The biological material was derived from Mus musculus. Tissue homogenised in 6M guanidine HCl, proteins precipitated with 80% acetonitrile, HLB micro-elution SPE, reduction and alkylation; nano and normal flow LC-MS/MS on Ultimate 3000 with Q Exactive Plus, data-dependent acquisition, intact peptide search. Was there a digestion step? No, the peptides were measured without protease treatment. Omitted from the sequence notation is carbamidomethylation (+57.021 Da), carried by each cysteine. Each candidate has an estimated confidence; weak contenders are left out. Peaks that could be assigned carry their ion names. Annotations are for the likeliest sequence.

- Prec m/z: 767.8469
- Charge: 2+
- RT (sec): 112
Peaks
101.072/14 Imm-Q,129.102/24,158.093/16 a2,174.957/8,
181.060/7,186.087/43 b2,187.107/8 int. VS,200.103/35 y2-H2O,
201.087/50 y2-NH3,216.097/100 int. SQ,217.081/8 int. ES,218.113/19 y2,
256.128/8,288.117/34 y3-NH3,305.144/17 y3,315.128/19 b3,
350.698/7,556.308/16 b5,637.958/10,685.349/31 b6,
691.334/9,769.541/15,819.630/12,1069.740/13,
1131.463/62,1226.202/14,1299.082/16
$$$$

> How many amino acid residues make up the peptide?
Length: 14 residues.

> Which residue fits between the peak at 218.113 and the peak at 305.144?
Spacing 87.031 -> serine (S), residue mass 87.032.

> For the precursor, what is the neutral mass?
Take the m/z, subtract 1.00728, multiply what remains by 2, and you get 1533.679 Da.

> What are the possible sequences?
NAEKLESEDDVSQA [0.99]

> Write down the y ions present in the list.
y2 and y3.

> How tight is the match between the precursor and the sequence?
Theoretical m/z 767.8470; mass error -0.1 ppm.

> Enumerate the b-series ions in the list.
b2, b3, b5 and b6.